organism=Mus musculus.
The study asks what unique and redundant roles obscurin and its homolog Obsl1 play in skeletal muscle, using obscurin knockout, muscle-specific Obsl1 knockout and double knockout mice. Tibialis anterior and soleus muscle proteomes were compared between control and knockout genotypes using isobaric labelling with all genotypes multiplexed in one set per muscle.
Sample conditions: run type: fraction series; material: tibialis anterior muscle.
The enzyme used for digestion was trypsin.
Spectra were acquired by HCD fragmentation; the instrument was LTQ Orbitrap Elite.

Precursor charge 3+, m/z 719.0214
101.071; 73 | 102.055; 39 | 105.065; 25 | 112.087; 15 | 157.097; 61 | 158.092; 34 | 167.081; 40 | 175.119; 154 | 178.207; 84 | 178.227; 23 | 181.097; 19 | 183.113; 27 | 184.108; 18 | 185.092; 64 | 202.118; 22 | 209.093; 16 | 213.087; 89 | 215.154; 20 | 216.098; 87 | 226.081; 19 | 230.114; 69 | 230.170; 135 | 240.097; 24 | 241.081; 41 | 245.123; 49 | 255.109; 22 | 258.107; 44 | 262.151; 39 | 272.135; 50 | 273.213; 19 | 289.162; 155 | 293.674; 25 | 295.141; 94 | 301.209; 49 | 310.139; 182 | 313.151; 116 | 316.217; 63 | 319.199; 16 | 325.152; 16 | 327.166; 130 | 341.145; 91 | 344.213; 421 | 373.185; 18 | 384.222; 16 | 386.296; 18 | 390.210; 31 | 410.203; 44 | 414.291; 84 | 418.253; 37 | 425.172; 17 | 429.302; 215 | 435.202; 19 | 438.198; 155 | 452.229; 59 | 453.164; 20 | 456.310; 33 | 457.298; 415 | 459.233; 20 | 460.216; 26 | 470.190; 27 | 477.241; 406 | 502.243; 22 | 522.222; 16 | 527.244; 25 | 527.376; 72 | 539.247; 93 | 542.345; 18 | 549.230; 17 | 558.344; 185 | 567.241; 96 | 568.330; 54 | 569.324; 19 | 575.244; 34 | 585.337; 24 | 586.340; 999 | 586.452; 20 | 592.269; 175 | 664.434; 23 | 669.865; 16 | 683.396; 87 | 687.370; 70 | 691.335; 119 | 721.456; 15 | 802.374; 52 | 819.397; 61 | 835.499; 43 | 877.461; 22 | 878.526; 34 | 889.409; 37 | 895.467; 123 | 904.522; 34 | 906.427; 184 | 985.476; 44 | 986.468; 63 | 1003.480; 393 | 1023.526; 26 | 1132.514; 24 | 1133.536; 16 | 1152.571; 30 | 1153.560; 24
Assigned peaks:
y1: 175.119
y2: 262.151
y3: 390.210
y4: 477.241
y5: 592.269
y6: 691.335
y7: 819.397
y7++: 410.203
y8: 906.427
y9: 1003.480
y9++: 502.243
y10: 1132.514
b1: 344.213
b2: 457.298
b3: 586.340
b4: 683.396
b6: 895.467
b7: 1023.526
b8: 1152.571
y1-NH3: 158.092
y2-NH3: 245.123
y3-NH3: 373.185
y4-H2O: 459.233
y4-NH3: 460.216
y5-NH3: 575.244
y7-NH3: 802.374
y8-NH3: 889.409
y9-H2O: 985.476
b3-H2O: 568.330
b6-H2O: 877.461
a1: 316.217
a2: 429.302
a3: 558.344
internal PS-CO: 157.097
internal PS-H2O: 167.081
internal PS: 185.092
internal PD: 213.087
internal SQ: 216.098
internal QE-CO: 230.114
internal QE-H2O: 240.097
internal QE: 258.107
internal PSQ-H2O: 295.141
internal PPD: 310.139
internal PSQ: 313.151
internal PDQ: 341.145
internal PPDQ: 438.198
internal PDQE: 470.190
internal PSQVD: 527.244
internal PPDQE: 567.241
Q immonium: 101.071
E immonium: 102.055
R-NH3 immonium: 112.087
cleaved tag: 230.170
Ranking: {"[TMT6plex]-NIEPPDQEPSQVDSQSR": "99%"}
Chemical formula: C86[13C]4H144N25[15N]O35
Calculated mass: 2154.0392 Da
Matched intensity: 78%
Source protein: Ryanodine receptor 1 (Ryr1, E9PZQ0)
Location: 1053-1069
Taxon: Mus musculus
Peptide ends: one end was not made by the enzyme